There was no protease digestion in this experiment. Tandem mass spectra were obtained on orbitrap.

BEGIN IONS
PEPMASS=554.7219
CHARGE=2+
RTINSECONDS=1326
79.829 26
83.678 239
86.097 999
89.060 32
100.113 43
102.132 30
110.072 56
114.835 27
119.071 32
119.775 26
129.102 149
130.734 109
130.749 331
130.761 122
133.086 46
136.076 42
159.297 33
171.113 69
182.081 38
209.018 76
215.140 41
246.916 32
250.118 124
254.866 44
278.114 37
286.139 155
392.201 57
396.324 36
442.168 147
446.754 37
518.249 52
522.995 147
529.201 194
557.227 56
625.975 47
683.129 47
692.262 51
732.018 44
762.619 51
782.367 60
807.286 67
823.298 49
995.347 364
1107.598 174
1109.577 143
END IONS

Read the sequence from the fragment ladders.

At charge 2+, a precursor m/z of 554.7219 gives a neutral mass of 1107.429 Da.

Reading the y ions from the C-terminus, with water plus a proton (19.018) as the start:
y ion 442.168: +423.150 = a gap of unknown composition
y ion 529.201: +87.033 = S
y ion 692.262: +163.061 = Y
y ion 823.298: +131.036 = M
y ion 995.347: +172.049 = a gap consistent with D + G
Last y -> MH+ (whole peptide): 113.09 = L/I

Start at 1.007 (a proton) and follow the b series from the N-terminus:
b2 171.113: +170.106 = a gap consistent with A + V, or G + L/I
b3 286.139: +115.026 = D

Joining the ladders at b 171.113 and y 995.347: 57.02 = G

Reading, N- to C-terminus: LGDMYS(423.150 Da) (unresolved stretches are given as masses). L = Leu or Ile.

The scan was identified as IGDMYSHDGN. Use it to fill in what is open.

The gap of 423.150 is HDGN, calculated 423.150.
Peptide mass: 1107.429 Da (calculated).

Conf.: firm
Annotation: 86.10 = Imm-L/I, 995.35 = y9, 529.20 = y5, 286.14 = b3, 442.17 = y4, 171.11 = b2, 110.07 = Imm-H, 692.26 = y6, 823.30 = y7, 136.08 = Imm-Y